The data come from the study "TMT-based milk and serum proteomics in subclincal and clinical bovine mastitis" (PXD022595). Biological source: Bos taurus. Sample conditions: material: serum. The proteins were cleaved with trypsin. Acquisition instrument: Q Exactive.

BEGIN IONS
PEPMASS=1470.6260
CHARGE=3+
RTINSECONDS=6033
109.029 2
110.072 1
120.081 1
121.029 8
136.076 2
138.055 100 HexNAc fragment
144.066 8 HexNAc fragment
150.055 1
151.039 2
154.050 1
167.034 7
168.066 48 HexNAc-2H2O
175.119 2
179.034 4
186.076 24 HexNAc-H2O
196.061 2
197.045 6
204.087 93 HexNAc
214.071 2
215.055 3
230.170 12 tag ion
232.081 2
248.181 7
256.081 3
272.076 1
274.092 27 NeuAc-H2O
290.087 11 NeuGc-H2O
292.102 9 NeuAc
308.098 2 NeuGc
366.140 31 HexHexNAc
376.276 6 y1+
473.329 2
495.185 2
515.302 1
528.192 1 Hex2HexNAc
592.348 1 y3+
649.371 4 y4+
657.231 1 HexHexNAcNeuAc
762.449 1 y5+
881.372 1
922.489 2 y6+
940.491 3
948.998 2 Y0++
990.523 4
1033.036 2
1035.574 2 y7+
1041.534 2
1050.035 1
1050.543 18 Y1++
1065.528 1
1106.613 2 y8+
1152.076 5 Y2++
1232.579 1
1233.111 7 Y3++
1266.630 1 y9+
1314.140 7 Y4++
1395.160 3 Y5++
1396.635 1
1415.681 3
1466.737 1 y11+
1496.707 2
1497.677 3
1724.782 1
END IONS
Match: [TMT6plex]-N[Glycan:HexNAc4Hex5NeuAc2NeuGc1]SSLC[Carbamidomethyl]ALC[Carbamidomethyl]IGSEK[TMT6plex] as its M+1 isotope (90%)
Modified residues: a TMT 6/10/11-plex tag on the N-terminus, an N-glycan of composition HexNAc4Hex5NeuAc2NeuGc1 on N1, carbamidomethylation on C5, carbamidomethylation on C8 and a TMT 6/10/11-plex tag on K13; Matched intensity: 83%; Cleavages seen: 9 of 12; Protein match: Serotransferrin (TF, Q29443); Residues: 514-526; Species: Bos taurus; Precursor neutral mass: 4408.856 Da (M+1 peak)